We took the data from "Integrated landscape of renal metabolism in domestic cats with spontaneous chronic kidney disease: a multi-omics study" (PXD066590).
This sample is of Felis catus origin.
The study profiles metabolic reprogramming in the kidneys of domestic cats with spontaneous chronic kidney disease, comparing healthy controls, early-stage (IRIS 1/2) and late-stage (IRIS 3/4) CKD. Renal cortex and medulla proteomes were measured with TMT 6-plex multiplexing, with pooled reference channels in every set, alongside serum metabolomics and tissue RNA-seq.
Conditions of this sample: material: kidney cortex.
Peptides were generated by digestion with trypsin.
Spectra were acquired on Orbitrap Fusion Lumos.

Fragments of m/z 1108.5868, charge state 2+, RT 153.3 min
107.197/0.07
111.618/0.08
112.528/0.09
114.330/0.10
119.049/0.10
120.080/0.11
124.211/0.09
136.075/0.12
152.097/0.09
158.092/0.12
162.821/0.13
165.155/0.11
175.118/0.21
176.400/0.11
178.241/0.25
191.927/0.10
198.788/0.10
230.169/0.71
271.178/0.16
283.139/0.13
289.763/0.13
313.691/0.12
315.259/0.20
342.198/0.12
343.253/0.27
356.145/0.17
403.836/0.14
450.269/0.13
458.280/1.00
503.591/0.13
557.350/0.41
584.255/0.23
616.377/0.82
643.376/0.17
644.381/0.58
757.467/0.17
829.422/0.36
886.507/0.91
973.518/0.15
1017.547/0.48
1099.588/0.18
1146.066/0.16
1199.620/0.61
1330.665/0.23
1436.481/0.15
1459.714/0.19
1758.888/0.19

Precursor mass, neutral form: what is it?
It comes to 2215.159 Da, via (m/z − 1.00728) × 2.

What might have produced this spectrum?
(+229.16)-LDVSIEMPEELDISQLR, probability 0.99

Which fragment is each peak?
158.09 (y1-NH3); 175.12 (y1); 230.17 (whole tag); 271.18 (y2-NH3); 315.26 (a1); 343.25 (b1); 356.15 (PEE internal); 458.28 (b2); 557.35 (b3); 584.26 (PEELD internal); 616.38 (y5); 644.38 (b4); 757.47 (b5); 886.51 (b6); 1017.55 (b7); 1099.59 (prec-H2O^2); 1199.62 (y10); 1330.67 (y11); 1459.71 (y12); 1758.89 (y15)